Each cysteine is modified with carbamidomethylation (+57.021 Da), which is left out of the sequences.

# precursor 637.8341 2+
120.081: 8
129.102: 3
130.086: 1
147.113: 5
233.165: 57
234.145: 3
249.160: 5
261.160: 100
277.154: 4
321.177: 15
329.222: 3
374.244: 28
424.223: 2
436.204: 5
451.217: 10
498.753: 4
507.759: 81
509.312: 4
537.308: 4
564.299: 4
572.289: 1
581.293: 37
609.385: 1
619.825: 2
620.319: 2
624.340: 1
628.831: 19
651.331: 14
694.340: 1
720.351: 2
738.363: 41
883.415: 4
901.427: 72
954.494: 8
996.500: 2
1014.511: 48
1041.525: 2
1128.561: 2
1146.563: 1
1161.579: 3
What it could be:
- LFIYSSKDSSK, 99%
Mods: none | Molecular formula: C58H91N13O19 | Precursor error: -1.4 ppm | Matched intensity: 98% | Measured neutral mass: 1273.654 Da
Identified fragments:
120.081: 8 "F immonium"
129.102: 3 "y1-18"
130.086: 1 "y1-17"
147.113: 5 "y1"
233.165: 57 "a2"
234.145: 3 "y2"
249.160: 5 "internal IY-28"
261.160: 100 "b2"
277.154: 4 "internal IY"
321.177: 15 "y3"
329.222: 3 "unknown"
374.244: 28 "b3"
424.223: 2 "internal FIY"
436.204: 5 "y4"
451.217: 10 "y8(2+)"
498.753: 4 "y9-18(2+)"
507.759: 81 "y9(2+)"
509.312: 4 "a4"
537.308: 4 "b4"
564.299: 4 "y5"
572.289: 1 "y10-18(2+)"
581.293: 37 "y10(2+)"
609.385: 1 "unknown"
619.825: 2 "unknown"
620.319: 2 "unknown"
624.340: 1 "b5"
628.831: 19 "precursor-18(2+)"
651.331: 14 "y6"
694.340: 1 "unknown"
720.351: 2 "y7-18"
738.363: 41 "y7"
883.415: 4 "y8-18"
901.427: 72 "y8"
954.494: 8 "b8"
996.500: 2 "y9-18"
1014.511: 48 "y9"
1041.525: 2 "b9"
1128.561: 2 "b10"
1146.563: 1 "unknown"
1161.579: 3 "y10"

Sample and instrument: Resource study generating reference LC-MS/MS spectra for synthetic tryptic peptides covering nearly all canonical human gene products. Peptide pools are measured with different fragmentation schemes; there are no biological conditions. The technique used to fragment the peptides was HCD. No biological sample was used; the peptides were synthesised.